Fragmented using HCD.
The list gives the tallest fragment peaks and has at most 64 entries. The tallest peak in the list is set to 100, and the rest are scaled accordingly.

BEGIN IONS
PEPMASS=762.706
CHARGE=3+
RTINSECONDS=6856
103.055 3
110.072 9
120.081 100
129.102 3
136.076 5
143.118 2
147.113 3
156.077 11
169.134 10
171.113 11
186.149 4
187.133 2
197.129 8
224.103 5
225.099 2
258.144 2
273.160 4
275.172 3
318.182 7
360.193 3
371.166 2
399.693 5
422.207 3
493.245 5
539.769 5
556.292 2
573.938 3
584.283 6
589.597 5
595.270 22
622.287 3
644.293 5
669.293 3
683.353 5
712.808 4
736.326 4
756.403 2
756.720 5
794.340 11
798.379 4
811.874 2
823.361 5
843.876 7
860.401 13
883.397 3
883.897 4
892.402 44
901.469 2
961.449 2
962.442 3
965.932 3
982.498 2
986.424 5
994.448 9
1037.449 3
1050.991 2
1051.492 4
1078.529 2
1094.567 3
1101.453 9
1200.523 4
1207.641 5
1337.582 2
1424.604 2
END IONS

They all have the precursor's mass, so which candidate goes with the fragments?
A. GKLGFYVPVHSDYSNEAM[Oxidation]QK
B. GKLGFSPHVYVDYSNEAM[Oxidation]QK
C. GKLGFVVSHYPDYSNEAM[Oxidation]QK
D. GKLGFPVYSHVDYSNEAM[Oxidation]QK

Result: D, GKLGFPVYSHVDYSNEAM[Oxidation]QK.

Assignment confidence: very likely
Peak assignments:
m/z 147.113: y1
m/z 275.172: y2
m/z 422.207: y3
m/z 493.245: y4
m/z 622.287: y5
m/z 736.326: y6
m/z 823.361: y7
m/z 986.424: y8
m/z 1101.453: y9
m/z 1200.523: y10
m/z 1337.582: y11
m/z 669.293: y11^2+
m/z 1424.604: y12
m/z 712.808: y12^2+
m/z 794.340: y13^2+
m/z 843.876: y14^2+
m/z 892.402: y15^2+
m/z 965.932: y16^2+
m/z 994.448: y17^2+
m/z 1050.991: y18^2+
m/z 129.102: y1-H2O
m/z 258.144: y2-NH3
m/z 1037.449: y9-CH4SO
m/z 811.874: y14-CH4SO^2+
m/z 860.401: y15-CH4SO^2+
m/z 883.397: y15-H2O^2+
m/z 883.897: y15-NH3^2+
m/z 962.442: y17-CH4SO^2+
m/z 143.118: internal LG-CO
m/z 169.134: internal PV-CO
m/z 171.113: internal LG
m/z 197.129: internal PV
m/z 225.099: internal SH
m/z 318.182: internal LGF
m/z 360.193: internal PVY
m/z 584.283: internal PVYSH
m/z 683.353: internal PVYSHV
m/z 110.072: imm(H)
m/z 120.081: imm(F)
m/z 136.076: imm(Y)
m/z 1051.492: y18^2+ isotope